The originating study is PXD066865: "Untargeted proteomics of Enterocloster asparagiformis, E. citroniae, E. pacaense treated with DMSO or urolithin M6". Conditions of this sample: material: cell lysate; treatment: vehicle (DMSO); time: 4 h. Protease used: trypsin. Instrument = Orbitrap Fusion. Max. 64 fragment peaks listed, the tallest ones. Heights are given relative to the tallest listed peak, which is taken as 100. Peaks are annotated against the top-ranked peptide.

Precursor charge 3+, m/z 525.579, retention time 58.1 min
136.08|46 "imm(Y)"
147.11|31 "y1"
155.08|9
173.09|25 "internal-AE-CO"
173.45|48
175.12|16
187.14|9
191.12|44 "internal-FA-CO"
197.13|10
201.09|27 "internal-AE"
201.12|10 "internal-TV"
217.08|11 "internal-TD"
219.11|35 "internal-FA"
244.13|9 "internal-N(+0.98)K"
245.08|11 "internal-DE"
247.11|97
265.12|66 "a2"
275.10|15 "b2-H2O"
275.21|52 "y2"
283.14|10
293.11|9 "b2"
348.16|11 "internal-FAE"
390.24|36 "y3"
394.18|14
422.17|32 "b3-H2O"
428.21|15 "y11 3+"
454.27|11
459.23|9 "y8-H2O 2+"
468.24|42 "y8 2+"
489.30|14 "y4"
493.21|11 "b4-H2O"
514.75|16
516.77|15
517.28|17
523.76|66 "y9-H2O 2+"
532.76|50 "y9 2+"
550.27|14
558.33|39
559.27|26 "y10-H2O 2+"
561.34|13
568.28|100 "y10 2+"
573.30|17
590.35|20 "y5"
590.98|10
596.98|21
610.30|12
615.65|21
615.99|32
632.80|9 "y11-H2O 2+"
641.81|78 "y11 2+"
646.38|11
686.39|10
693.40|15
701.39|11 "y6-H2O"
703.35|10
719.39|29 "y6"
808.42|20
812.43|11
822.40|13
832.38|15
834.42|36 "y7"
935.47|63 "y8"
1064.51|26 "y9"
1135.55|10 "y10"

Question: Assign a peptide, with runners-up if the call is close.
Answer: {"EYFAETDETVN(+0.98)KK": "very high"}